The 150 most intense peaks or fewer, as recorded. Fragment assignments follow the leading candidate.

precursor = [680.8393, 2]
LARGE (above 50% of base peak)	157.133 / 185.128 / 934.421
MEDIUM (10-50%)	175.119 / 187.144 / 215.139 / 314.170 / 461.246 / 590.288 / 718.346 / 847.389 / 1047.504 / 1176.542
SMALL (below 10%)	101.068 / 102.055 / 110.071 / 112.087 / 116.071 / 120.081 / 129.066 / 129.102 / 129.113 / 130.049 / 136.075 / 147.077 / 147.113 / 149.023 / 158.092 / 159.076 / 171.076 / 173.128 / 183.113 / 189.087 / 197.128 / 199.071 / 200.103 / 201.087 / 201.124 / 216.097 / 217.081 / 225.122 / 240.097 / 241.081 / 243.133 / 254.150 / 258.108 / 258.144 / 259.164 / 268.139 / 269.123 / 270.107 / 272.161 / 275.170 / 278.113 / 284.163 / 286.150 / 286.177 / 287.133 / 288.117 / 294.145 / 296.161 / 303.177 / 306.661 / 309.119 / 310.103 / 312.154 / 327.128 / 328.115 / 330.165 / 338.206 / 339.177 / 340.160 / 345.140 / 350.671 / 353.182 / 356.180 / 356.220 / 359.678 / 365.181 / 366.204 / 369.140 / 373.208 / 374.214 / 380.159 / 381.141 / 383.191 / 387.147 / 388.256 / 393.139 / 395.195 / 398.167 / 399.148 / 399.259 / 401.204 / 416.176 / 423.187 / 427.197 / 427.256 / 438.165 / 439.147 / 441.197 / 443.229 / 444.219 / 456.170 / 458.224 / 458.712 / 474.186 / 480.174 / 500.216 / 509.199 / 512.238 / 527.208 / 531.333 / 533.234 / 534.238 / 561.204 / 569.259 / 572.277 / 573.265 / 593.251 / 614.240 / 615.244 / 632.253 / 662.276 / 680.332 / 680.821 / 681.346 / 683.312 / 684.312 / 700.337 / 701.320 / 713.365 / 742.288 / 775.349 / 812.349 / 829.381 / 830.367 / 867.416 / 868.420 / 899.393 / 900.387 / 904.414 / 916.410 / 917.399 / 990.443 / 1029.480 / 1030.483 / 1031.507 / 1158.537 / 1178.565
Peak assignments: y1 +R at 175.12; y2 +Q at 303.18; y3 +A at 374.21; y4 +S at 461.25; y5 +E at 590.29; y6 +Q at 718.35; y6++ at 359.68; y7 +E at 847.39; y8 +S at 934.42; y9 +I at 1047.50; y10 +E at 1176.54; b2 +AL at 185.13; b3 +E at 314.17; b4 +I at 427.26; y1-NH3 at 158.09; y2-NH3 at 286.15; y4-NH3 at 444.22; y5-H2O at 572.28; y5-NH3 at 573.27; y6-H2O at 700.34; y6-NH3 at 701.32; y6-H2O++ at 350.67; y7-H2O at 829.38; y7-NH3 at 830.37; y8-H2O at 916.41; y8-NH3 at 917.40; y8-H2O++ at 458.71; y10-H2O at 1158.54; b3-H2O at 296.16; a2 at 157.13; a3 at 286.18; a4 at 399.26; int SA at 159.08; int IS-CO at 173.13; int IS-H2O at 183.11; int SE-CO at 189.09; int SE-H2O at 199.07; int AQ at 200.10; int IS at 201.12; int LE-CO at 215.14; int SE at 217.08; int LE-H2O at 225.12; int EQ-H2O at 240.10; int LE at 243.13; int EQ at 258.11; int SAQ-H2O at 269.12; int ESA-H2O at 270.11; int SAQ at 287.13; int ESA at 288.12; int EIS-H2O at 312.15; int SEQ-H2O at 327.13; int EIS at 330.17; int LEI-H2O at 338.21; int SEQ at 345.14; int LEI at 356.22; int EQE-H2O at 369.14; int EQE at 387.15; int QESA at 416.18; int ISEQ at 458.22; int SEQE at 474.19; immonium E at 102.06; immonium R-NH3 at 112.09; immonium R at 129.11
Sequences that fit:
* ALEISEQESAQR, high
PTMs: none; Chemical formula: C55H93N17O23; Calculated monoisotopic mass: 1359.6630 Da; Mass error: +0.8 ppm; Explained intensity: 85%; Backbone bonds with an ion: 10 of 11; Observed mass: 1359.664 Da; Stretches of unproven order: A1-L2

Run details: The sample was prepared from Schistosoma mansoni. Sample details: material: male posterior third (back end); time: adult, 45 days after mouse infection; sex: male. Proteolysis was carried out with trypsin.